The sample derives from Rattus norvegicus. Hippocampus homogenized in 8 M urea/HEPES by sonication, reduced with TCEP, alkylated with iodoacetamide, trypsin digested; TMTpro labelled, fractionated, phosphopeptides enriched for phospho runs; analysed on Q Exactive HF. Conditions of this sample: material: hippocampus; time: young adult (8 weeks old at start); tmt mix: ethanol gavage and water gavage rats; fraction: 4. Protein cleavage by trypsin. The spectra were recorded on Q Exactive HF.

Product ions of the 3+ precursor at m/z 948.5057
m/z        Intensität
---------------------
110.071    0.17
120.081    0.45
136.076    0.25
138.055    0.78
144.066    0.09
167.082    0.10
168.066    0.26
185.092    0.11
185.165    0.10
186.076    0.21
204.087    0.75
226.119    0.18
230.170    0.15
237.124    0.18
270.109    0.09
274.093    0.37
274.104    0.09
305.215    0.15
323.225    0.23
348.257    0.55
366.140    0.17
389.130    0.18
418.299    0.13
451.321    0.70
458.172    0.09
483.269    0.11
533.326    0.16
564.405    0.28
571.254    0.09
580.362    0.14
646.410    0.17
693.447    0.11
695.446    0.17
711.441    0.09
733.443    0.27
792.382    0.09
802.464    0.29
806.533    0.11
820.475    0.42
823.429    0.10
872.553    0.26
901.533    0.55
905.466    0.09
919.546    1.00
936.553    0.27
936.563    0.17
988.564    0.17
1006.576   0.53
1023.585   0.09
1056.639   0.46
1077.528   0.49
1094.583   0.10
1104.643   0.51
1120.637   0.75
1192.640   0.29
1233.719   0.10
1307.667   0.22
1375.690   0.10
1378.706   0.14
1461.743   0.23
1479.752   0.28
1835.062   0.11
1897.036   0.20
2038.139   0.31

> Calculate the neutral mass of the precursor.
2842.495 Da, from (m/z − 1.00728) × 3.

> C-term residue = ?
K (lysine).

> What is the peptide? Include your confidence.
{"[TMTpro]-LDLSSVSGEDATMLPSPQM[Oxidation]LK[TMTpro]": "99%"}

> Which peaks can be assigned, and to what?
internal PS-H2O at 167.082; internal PS at 185.092; internal PQ at 226.119; internal SGE at 274.104; intact tag at 305.215; internal SGED at 389.130; b1 at 418.299; y1 at 451.321; b2 at 533.326; y2 at 564.405; b3 at 646.410; y3 at 711.441; b4 at 733.443; b5-H2O at 802.464; b5 at 820.475; y5-CH4SO at 872.553; b6-H2O at 901.533; b6 at 919.546; y5 at 936.553; b7-H2O at 988.564; b7 at 1006.576; y6 at 1023.585; y7-CH4SO at 1056.639; y7 at 1120.637; b9 at 1192.640; y8 at 1233.719; b10 at 1307.667; b11 at 1378.706; b12-H2O at 1461.743; b12 at 1479.752

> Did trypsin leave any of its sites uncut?
Count: 0.

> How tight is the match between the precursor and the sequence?
Against the calculated m/z of 948.5057, the error is 0.0 ppm.

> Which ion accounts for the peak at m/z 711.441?
m/z 711.441 represents y3, namely the last 3 residues (MLK), charge 1+.

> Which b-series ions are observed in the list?
b1, b2, b3, b4, b5, b6, b7, b9, b10, b11 and b12.